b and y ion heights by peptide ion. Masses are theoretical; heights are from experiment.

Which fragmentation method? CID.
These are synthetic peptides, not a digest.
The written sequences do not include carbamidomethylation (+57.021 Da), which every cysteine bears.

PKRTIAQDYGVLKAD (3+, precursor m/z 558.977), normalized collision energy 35
	205.082 <8> [y2]
	226.155 <6> [b2]
	242.156 <35> [b4++]
	298.698 <6> [b5++]
	301.679 <2> [y6++]
	333.177 <15> [y3]
	334.216 <15> [b6++]
	382.256 <4> [b3]
	383.211 <17> [y7++]
	398.245 <35> [b7++]
	440.724 <10> [y8++]
	446.261 <35> [y4]
	455.759 <75> [b8++]
	483.304 <25> [b4]
	504.753 <12> [y9++]
	537.291 <100> [b9++]
	540.272 <8> [y10++]
	545.329 <17> [y5]
	565.801 <10> [b10++]
	596.388 <10> [b5]
	602.351 <88> [y6]
	615.336 <88> [b11++]
	647.338 <8> [y12++]
	667.425 <21> [b6]
	671.878 <88> [b12++]
	725.388 <23> [y13++]
	735.925 <69> [b13++]
	765.414 <62> [y7]
	771.444 <29> [b14++]
	789.436 <10> [y14++]
	795.484 <10> [b7]
	880.441 <21> [y8]
	910.510 <12> [b8]
	1229.664 <4> [b11]

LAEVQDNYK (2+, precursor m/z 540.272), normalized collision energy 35
	185.128 <30> [b2]
	310.176 <10> [y2]
	314.171 <27> [b3]
	334.156 <6> [y5++]
	383.690 <2> [y6++]
	413.239 <21> [b4]
	424.219 <21> [y3]
	448.211 <16> [y7++]
	483.730 <10> [y8++]
	656.325 <10> [b6]
	667.305 <81> [y5]
	766.373 <63> [y6]
	770.368 <3> [b7]
	895.416 <100> [y7]
	933.431 <6> [b8]
	966.453 <17> [y8]

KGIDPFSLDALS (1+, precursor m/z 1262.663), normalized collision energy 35
	414.235 <4> [b4]
	658.356 <5> [b6]
	745.388 <6> [b7]
	849.435 <56> [y8]
	858.472 <15> [b8]
	973.499 <45> [b9]
	1044.536 <22> [b10]
	1134.568 <4> [y11]
	1157.620 <100> [b11]

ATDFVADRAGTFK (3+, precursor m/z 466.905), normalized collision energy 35
	173.092 <4> [b2]
	340.198 <1> [y6++]
	397.711 <1> [y7++]
	433.230 <8> [y8++]
	435.187 <1> [b4]
	438.714 <3> [b8++]
	452.250 <2> [y4]
	482.764 <6> [y9++]
	534.256 <2> [b5]
	556.298 <9> [y10++]
	605.293 <2> [b6]
	613.812 <100> [y11++]
	626.801 <3> [b12++]
	664.336 <8> [y12++]

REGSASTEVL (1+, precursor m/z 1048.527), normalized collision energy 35
	430.204 <3> [b4]
	501.242 <3> [b5]
	588.274 <5> [b6]
	619.330 <1> [y6]
	689.321 <8> [b7]
	818.364 <100> [b8]
	892.426 <3> [y9]
	917.432 <37> [b9]

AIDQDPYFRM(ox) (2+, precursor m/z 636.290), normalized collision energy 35
	185.128 <2> [b2]
	300.155 <6> [b3]
	322.154 <18> [y2]
	365.173 <3> [y5++]
	428.214 <6> [b4]
	469.223 <16> [y3]
	486.716 <7> [y7++]
	543.241 <43> [b5]
	544.229 <37> [y8++]
	553.767 <5> [b9++]
	600.771 <3> [y9++]
	729.339 <100> [y5]
	803.357 <8> [b7]
	844.366 <35> [y6]
	950.425 <15> [b8]
	972.424 <6> [y7]
	1087.451 <20> [y8]
	1106.526 <7> [b9]

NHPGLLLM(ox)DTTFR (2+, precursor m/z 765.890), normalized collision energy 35
	252.109 <25> [b2]
	322.187 <2> [y2]
	349.162 <2> [b3]
	406.183 <1> [b4]
	423.235 <4> [y3]
	506.760 <2> [y8++]
	519.267 <6> [b5]
	524.283 <19> [y4]
	563.302 <1> [y9++]
	591.813 <2> [y10++]
	632.352 <8> [b6]
	639.310 <6> [y5]
	640.339 <82> [y11++]
	678.834 <3> [b12++]
	708.869 <15> [y12++]
	745.436 <6> [b7]
	786.345 <7> [y6]
	892.471 <3> [b8]
	899.429 <14> [y7]
	1007.498 <13> [b9]
	1012.513 <11> [y8]
	1108.546 <2> [b10]
	1125.597 <5> [y9]
	1182.619 <6> [y10]
	1279.672 <100> [y11]
	1356.662 <2> [b12]

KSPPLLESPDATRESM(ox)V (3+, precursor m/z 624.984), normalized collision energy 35
	265.122 <5> [y2]
	319.152 <2> [y5++]
	352.154 <5> [y3]
	369.676 <2> [y6++]
	383.229 <6> [b7++]
	405.195 <1> [y7++]
	426.745 <10> [b8++]
	462.708 <2> [y8++]
	475.271 <1> [b9++]
	481.196 <5> [y4]
	511.235 <43> [y9++]
	523.324 <8> [b5]
	532.785 <3> [b10++]
	554.751 <16> [y10++]
	568.303 <9> [b11++]
	618.827 <1> [b12++]
	636.408 <8> [b6]
	637.297 <11> [y5]
	675.814 <5> [y12++]
	696.878 <26> [b13++]
	738.345 <8> [y6]
	761.399 <28> [b14++]
	765.451 <20> [b7]
	780.882 <2> [y14++]
	804.915 <38> [b15++]
	809.382 <5> [y7]
	829.409 <7> [y15++]
	852.483 <28> [b8]
	872.925 <5> [y16++]
	878.433 <100> [b16++]
	924.409 <3> [y8]
	1021.462 <12> [y9]
	1108.494 <5> [y10]

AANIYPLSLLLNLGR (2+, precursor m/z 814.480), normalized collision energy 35
	257.124 <3> [b3]
	345.224 <3> [y3]
	370.208 <9> [b4]
	459.267 <11> [y4]
	533.272 <23> [b5]
	572.352 <12> [y5]
	630.325 <5> [b6]
	685.436 <11> [y6]
	686.422 <3> [y12++]
	743.409 <8> [b7]
	798.520 <5> [y7]
	830.441 <1> [b8]
	885.552 <6> [y8]
	943.525 <3> [b9]
	1056.609 <9> [b10]
	1095.688 <100> [y10]
	1169.693 <8> [b11]
	1258.752 <39> [y11]
	1283.736 <2> [b12]
	1371.836 <1> [y12]
	1396.820 <6> [b13]
	1453.841 <1> [b14]

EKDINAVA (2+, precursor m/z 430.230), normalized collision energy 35
	189.123 <8> [y2]
	260.160 <2> [y3]
	336.172 <2> [b6++]
	373.172 <1> [b3]
	374.203 <4> [y4]
	385.706 <100> [b7++]
	486.256 <2> [b4]
	600.299 <2> [b5]
	602.314 <2> [y6]
	671.336 <9> [b6]
	770.404 <11> [b7]

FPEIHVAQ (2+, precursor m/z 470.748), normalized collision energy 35
	147.076 <16> [y1]
	218.114 <14> [y2]
	227.624 <2> [y4++]
	245.128 <9> [b2]
	317.182 <5> [y3]
	348.687 <2> [y6++]
	362.195 <5> [b6++]
	374.171 <5> [b3]
	397.214 <100> [y7++]
	454.241 <11> [y4]
	487.255 <3> [b4]
	567.325 <6> [y5]
	624.314 <12> [b5]
	696.367 <26> [y6]
	723.382 <25> [b6]
	793.420 <13> [y7]
	794.420 <52> [b7]

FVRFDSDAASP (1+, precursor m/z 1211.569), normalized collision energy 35
	403.245 <3> [b3]
	550.314 <2> [b4]
	665.341 <39> [b5]
	752.373 <2> [b6]
	867.400 <100> [b7]
	938.437 <5> [b8]
	965.432 <2> [y9]
	1009.474 <8> [b9]
	1096.506 <19> [b10]

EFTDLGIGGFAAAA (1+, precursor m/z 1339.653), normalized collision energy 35
	564.278 <2> [y7]
	606.277 <2> [b5]
	663.298 <9> [b6]
	677.362 <2> [y8]
	734.383 <7> [y9]
	776.383 <9> [b7]
	833.404 <3> [b8]
	847.467 <18> [y10]
	890.425 <3> [b9]
	962.494 <3> [y11]
	1037.494 <8> [b10]
	1063.542 <4> [y12]
	1108.531 <35> [b11]
	1179.568 <62> [b12]
	1250.605 <100> [b13]

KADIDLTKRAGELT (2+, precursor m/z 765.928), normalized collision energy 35
	315.166 <5> [b3]
	362.192 <1> [y3]
	428.250 <4> [b4]
	443.256 <1> [b8++]
	490.251 <2> [y5]
	494.793 <2> [y9++]
	521.306 <2> [b9++]
	543.277 <12> [b5]
	552.306 <2> [y10++]
	556.825 <4> [b10++]
	585.336 <6> [b11++]
	608.848 <10> [y11++]
	646.352 <22> [y6]
	649.857 <36> [b12++]
	656.361 <7> [b6]
	666.362 <13> [y12++]
	701.880 <25> [y13++]
	706.399 <100> [b13++]
	757.409 <34> [b7]
	774.447 <7> [y7]
	875.495 <15> [y8]
	885.504 <6> [b8]
	988.579 <23> [y9]
	1041.605 <4> [b9]
	1103.605 <17> [y10]
	1112.642 <3> [b10]
	1169.664 <1> [b11]
	1216.690 <12> [y11]
	1331.717 <3> [y12]
	1402.754 <2> [y13]